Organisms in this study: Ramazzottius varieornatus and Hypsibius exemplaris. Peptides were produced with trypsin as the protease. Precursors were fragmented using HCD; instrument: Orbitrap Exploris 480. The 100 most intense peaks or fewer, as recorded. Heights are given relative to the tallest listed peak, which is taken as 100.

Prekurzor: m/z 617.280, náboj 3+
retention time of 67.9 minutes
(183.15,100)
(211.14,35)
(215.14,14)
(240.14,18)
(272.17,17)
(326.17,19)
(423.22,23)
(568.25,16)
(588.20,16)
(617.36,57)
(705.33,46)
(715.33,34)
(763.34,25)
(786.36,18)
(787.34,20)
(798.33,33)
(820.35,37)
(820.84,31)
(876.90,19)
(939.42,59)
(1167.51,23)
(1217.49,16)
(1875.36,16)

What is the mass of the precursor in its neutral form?
1848.818 Da, from (m/z − 1.00728) × 3.

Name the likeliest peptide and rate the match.
PLDDGGQDISHYEFEK [near certain]

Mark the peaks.
423.22 -> y3, 715.33 -> y5, 939.42 -> y7, 1167.51 -> y9, 705.33 -> y12^2, 820.35 -> y14^2, 876.90 -> y15^2, 211.14 -> b2, 326.17 -> b3, 798.33 -> b8, 568.25 -> b11^2, 183.15 -> a2

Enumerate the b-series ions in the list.
b2, b3, b8 and b11.

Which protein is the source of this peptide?
Titin (RvY_00244, A0A1D1UFR1, Ramazzottius varieornatus), residues 2649 to 2664 (not unique: other genes encoding it, 1).